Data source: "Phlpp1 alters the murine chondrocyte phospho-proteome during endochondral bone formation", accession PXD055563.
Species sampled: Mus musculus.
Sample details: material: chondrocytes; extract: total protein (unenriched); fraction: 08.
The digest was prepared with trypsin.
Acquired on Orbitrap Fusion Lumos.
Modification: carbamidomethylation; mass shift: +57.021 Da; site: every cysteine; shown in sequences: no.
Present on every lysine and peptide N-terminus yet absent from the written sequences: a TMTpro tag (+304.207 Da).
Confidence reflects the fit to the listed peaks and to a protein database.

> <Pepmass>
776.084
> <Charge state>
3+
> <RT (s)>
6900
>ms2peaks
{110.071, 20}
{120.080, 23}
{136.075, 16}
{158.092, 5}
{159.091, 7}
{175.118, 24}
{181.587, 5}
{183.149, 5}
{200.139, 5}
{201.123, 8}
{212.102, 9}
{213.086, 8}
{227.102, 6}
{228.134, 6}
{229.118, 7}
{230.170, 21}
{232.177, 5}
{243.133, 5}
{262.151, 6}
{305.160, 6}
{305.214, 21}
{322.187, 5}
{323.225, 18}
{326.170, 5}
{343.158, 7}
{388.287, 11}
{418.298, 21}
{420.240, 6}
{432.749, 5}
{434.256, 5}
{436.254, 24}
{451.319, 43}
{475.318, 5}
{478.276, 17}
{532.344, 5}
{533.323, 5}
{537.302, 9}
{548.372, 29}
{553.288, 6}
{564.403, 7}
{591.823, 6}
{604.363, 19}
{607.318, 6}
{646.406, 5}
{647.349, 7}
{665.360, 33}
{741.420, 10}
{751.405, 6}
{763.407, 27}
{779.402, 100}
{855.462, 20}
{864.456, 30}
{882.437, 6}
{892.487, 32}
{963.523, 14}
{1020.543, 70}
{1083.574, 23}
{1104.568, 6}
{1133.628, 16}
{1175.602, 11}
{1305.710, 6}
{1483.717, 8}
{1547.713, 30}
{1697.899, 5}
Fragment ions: y1 +R = 175.118 | y2 +F = 322.187 | y4 +GV = 478.276 | y5 +E = 607.318 | y7 +GV = 763.407 | y8 +T = 864.456 | y9 +V = 963.523 | y10 +G = 1020.543 | y11 +L = 1133.628 | y13 +TA = 1305.710 | b1 +M = 436.254 | b2 +T = 537.302 | b3 +Q = 665.360 | b4 +N = 779.402 | b5 +I = 892.487 | y1-NH3 = 158.092 | y2-NH3 = 305.160 | b3-H2O = 647.349 | b7-H2O = 1104.568 | b8-H2O = 1175.602 | a4 = 751.405 | internal NI-CO = 200.139 | internal VT = 201.123 | internal NI = 228.134 | internal VE = 229.118 | internal IE = 243.133 | internal GVEG = 343.158 | imm F = 120.080 | whole tag = 305.214
Top candidate: MTQNIETALGVTGVEGVFR - 0.99
PTMs: only the fixed ones
Backbone bonds with an ion: 15 of 18
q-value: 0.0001
From protein: Serine/threonine-protein kinase SMG1 (Smg1, Q8BKX6)
Species: Mus musculus
Observed mass: 2325.230 Da
Order not shown by the fragments: T7-A8, G13-V14, G16-V17